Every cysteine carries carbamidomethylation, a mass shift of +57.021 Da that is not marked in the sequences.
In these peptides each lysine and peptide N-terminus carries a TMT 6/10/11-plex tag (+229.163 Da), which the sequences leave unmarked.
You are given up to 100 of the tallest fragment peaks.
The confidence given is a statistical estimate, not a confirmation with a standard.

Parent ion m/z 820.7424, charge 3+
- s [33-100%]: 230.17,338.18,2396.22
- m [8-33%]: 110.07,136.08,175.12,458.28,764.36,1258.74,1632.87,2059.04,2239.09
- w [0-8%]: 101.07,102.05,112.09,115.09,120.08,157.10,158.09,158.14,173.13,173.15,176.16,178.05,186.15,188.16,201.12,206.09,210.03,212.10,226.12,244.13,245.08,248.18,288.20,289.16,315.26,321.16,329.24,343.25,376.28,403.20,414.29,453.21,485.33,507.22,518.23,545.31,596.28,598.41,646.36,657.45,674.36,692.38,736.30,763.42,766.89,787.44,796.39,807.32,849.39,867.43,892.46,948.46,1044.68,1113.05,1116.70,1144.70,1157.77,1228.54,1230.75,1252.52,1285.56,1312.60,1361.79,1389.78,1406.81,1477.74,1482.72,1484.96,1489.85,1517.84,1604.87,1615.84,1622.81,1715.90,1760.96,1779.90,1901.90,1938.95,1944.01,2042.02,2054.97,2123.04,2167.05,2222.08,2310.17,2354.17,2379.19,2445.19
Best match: LDSELKNMQDM(+15.99)VEDYR
Probability: 0.99
Precursor mass error: -1.0 ppm; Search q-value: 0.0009; Species: Homo sapiens; Neutral mass: 2459.205 Da
Interpreted peaks: 101.07 [immonium Q], 102.05 [immonium E], 112.09 [immonium R-NH3], 136.08 [immonium Y], 158.09 [y1-NH3+], 175.12 [y1+], 230.17 [cleaved tag], 315.26 [a1+], 321.16 [y2-NH3+], 338.18 [y2+], 343.25 [b1+], 453.21 [y3+], 458.28 [b2+], 545.31 [b3+], 646.36 [a4+], 674.36 [b4+], 764.36 [y6-CH4SO+], 787.44 [b5+], 1116.70 [a6+], 1144.70 [b6+], 1230.75 [a7+], 1252.52 [y10-CH4SO+], 1258.74 [b7+], 1361.79 [a8+], 1389.78 [b8+], 1489.85 [a9+], 1517.84 [b9+], 1604.87 [a10+], 1615.84 [b10-NH3+], 1632.87 [b10+], 1715.90 [b11-CH4SO+], 1779.90 [b11+], 1938.95 [y14-CH4SO+], 1944.01 [b13-CH4SO+], 2059.04 [b14-CH4SO+], 2123.04 [b14+]

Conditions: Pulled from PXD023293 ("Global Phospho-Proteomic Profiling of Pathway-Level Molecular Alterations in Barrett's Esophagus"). This sample is of Homo sapiens origin. Protease: trypsin. Source instrument: Q Exactive HF-X. Multiply charged fragments may be listed at their singly charged m/z, since the data were charge-deconvoluted.